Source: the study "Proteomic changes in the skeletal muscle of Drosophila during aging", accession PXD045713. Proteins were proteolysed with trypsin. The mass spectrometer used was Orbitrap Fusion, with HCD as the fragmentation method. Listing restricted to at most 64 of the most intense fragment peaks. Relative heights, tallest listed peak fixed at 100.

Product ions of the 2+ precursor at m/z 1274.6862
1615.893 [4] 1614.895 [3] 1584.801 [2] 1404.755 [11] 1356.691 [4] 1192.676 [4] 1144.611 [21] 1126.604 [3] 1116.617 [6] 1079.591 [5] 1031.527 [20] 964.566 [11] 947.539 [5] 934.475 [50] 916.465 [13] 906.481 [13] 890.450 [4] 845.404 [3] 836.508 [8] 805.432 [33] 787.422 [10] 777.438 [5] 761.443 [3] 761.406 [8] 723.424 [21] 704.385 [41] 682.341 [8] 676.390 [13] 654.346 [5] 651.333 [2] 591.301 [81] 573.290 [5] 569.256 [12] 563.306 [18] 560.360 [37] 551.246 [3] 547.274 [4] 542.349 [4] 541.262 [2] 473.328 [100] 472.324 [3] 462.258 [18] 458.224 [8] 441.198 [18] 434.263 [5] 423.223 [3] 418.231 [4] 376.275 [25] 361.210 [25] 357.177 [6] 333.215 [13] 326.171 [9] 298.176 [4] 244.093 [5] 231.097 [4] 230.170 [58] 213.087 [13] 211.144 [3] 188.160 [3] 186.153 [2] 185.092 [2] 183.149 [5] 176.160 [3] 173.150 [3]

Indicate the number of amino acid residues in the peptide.
Peptide length = 18 residues.

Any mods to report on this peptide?
Yes, the peptide bears a TMT 6/10/11-plex tag on the N-terminus and a TMT 6/10/11-plex tag on K18.

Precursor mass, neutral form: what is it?
The calculation (m/z − 1.00728) × 2 returns 2547.358 Da.

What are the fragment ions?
{"376.28": "y1 +K(tmt)", "473.33": "y2 +P", "560.36": "y3 +S", "723.42": "y4 +Y", "836.51": "y5 +L", "964.57": "y6 +Q", "1079.59": "y7 +D", "1192.68": "y8 +I", "1404.76": "y10 +PD", "1614.90": "y12 +PI", "361.21": "b1 +(tmt)-M", "462.26": "b2 +T", "591.30": "b3 +E", "704.39": "b4 +I", "805.43": "b5 +T", "934.48": "b6 +E", "1031.53": "b7 +P", "1144.61": "b8 +I", "1356.69": "b10 +PD", "1584.80": "b12 +ID", "542.35": "y3-H2O", "947.54": "y6-NH3", "573.29": "b3-H2O", "787.42": "b5-H2O", "916.47": "b6-H2O", "1126.60": "b8-H2O", "333.22": "a1", "434.26": "a2", "563.31": "a3", "676.39": "a4", "777.44": "a5", "906.48": "a6", "1116.62": "a8", "183.15": "internal PI-CO", "185.09": "internal SP", "211.14": "internal PI", "213.09": "internal PD", "231.10": "internal TE", "244.09": "internal DQ", "326.17": "internal IPD", "357.18": "internal IDQ", "423.22": "internal PIPD", "441.20": "internal PDID", "569.26": "internal PDIDQ", "651.33": "internal PIPDID", "682.34": "internal PDIDQL", "230.17": "tag ion", "1615.89": "y12 isotope"}

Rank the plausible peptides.
(tmt)-MTEITEPIPDIDQLYSPK(tmt) [99%]

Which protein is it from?
Isoform B of Ryanodine receptor (RyR, Q24498-3), residues 1871 to 1888 (shared; other genes: 1).

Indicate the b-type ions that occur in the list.
b1, b2, b3, b4, b5, b6, b7, b8, b10 and b12.

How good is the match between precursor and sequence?
The theoretical value, m/z 1274.6847, yields a relative error of +1.2 ppm.